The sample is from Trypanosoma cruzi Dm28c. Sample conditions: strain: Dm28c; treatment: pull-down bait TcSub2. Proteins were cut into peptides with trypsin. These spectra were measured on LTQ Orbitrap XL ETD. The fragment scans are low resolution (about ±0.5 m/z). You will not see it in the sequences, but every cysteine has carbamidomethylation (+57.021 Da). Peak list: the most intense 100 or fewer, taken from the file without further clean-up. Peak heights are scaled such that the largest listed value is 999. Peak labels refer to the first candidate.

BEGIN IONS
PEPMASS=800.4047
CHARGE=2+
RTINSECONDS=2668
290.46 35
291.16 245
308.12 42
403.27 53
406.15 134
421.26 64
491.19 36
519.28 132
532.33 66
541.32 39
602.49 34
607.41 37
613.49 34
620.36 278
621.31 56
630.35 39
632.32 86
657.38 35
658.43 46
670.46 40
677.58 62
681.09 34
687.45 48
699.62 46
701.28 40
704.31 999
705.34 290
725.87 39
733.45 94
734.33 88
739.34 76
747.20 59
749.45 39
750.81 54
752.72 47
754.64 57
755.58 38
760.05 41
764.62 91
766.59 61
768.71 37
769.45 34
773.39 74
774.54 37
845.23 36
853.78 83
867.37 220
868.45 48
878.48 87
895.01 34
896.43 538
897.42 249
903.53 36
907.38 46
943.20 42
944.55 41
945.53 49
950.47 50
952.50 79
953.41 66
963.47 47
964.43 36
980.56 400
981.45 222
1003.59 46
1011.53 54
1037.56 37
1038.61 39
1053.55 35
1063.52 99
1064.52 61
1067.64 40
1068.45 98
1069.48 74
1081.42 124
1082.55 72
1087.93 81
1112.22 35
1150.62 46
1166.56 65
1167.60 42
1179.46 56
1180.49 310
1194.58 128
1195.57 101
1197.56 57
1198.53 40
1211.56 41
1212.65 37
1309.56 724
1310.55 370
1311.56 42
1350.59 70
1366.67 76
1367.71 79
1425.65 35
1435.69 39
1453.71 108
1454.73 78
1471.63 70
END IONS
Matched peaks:
  291.16 y3
  403.27 b3
  406.15 y4
  519.28 y5
  532.33 b4
  620.36 y6
  621.31 y6 13C
  704.31 b6
  705.34 b6 13C
  733.45 y7
  750.81 y13^2+
  867.37 b7
  868.45 b7 13C
  878.48 y8-H2O
  896.43 y8
  897.42 y8 13C
  952.50 a8
  963.47 b8-NH3
  964.43 b8-NH3 13C
  980.56 b8
  981.45 b8 13C
  1011.53 y9
  1053.55 a9
  1063.52 b9-H2O
  1068.45 y10
  1069.48 y10 13C
  1081.42 b9
  1082.55 b9 13C
  1166.56 a10
  1179.46 y11-H2O
  1180.49 y11-NH3
  1194.58 b10
  1195.57 b10 13C
  1197.56 y11
  1198.53 y11 13C
  1309.56 b11
  1310.55 b11 13C
  1366.67 b12
  1367.71 b12 13C
  1425.65 a13
  1435.69 b13-H2O
  1453.71 b13
  1454.73 b13 13C
What it could be: {"VFREGDYITLDGSK": 0.99}
PTMs: none
Molecular formula: C71H110N18O24
Theoretical neutral mass: 1598.7940 Da
Mass error: +0.5 ppm
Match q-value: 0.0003
Source protein: pyruvate, phosphate dikinase (TCDM_00696, V5BBD4)
Position in protein: 515-528
Neutral mass: 1598.795 Da
Residues the ladder does not order: F2-R3